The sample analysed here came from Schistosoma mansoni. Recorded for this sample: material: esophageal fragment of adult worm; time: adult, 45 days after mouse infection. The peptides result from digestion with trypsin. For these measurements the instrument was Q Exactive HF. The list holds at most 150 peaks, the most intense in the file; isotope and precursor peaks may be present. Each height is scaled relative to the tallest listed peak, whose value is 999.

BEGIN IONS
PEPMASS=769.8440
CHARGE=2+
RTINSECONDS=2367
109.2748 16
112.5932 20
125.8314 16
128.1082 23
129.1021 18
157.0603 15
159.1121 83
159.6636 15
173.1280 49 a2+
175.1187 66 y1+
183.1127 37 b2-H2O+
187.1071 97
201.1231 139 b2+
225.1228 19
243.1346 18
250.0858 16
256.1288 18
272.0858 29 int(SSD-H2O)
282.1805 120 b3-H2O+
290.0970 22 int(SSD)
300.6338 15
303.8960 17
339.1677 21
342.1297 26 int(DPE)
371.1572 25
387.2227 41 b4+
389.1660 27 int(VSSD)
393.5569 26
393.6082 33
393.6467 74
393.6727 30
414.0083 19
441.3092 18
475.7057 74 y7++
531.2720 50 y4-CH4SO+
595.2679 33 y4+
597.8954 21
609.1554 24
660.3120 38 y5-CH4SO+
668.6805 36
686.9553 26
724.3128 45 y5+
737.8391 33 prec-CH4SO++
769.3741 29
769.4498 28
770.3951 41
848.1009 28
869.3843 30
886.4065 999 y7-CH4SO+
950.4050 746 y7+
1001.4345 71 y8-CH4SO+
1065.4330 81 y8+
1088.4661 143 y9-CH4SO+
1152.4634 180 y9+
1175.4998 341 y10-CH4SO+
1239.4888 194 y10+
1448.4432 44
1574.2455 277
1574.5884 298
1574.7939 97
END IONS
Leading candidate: LSVSSDPEEC[+57.0215]M[+15.9949]LR 0.99
Calculated monoisotopic mass: 1537.6752 Da
Error: -1.2 ppm
Intensity explained: 69%
Bonds covered: 8 of 12
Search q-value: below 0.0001
Measured neutral mass: 1537.673 Da